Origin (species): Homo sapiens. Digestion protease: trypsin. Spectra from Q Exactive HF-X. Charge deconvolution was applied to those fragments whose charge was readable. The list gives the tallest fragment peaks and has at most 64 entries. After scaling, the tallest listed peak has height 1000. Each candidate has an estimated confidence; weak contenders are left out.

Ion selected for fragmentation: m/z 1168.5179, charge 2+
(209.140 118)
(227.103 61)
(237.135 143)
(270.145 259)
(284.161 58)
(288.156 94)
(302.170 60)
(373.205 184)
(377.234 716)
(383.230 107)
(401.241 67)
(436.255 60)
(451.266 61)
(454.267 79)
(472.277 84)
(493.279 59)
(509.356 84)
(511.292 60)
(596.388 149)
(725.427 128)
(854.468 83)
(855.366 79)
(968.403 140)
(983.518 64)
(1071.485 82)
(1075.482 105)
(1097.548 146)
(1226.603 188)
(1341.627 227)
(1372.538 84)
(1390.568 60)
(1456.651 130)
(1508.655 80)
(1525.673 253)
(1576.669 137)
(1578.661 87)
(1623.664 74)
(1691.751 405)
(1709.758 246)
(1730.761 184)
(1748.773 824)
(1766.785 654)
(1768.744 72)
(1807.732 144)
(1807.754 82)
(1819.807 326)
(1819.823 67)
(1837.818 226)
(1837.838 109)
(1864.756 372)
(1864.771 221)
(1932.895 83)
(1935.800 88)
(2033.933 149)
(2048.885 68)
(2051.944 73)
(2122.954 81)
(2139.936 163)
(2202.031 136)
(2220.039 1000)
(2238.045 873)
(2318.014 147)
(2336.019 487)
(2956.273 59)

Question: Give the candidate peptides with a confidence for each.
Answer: {"VSTLAGPSS(ph)DDENEEESK(+4)PEK(+4)": "95%"}

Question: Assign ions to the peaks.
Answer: 227.103 -> internal PE; 270.145 -> b3-H2O; 284.161 -> internal STL-H2O; 288.156 -> b3; 302.170 -> internal STL; 377.234 -> y3; 383.230 -> b4-H2O; 401.241 -> b4; 454.267 -> b5-H2O; 472.277 -> b5; 509.356 -> y4; 511.292 -> b6-H2O; 596.388 -> y5; 725.427 -> y6; 854.468 -> y7; 968.403 -> y17(2+); 983.518 -> y8; 1075.482 -> y19(2+); 1097.548 -> y9; 1226.603 -> y10; 1341.627 -> y11; 1456.651 -> y12; 1525.673 -> y13-H3PO4; 1623.664 -> y13; 1709.758 -> y15-H3PO4; 1766.785 -> y16-H3PO4; 1807.732 -> y15; 1837.818 -> y17-H3PO4; 1864.756 -> y16; 1935.800 -> y17; 2048.885 -> y18; 2051.944 -> y19-H3PO4; 2336.019 -> precursor

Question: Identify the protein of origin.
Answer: E3 ubiquitin-protein ligase HECTD1 (HECTD1, Q9ULT8), residues 624 to 644.

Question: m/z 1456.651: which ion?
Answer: m/z 1456.651 is labelled y12, which refers to the last 12 residues (DDENEEESKPEK), charge 1+.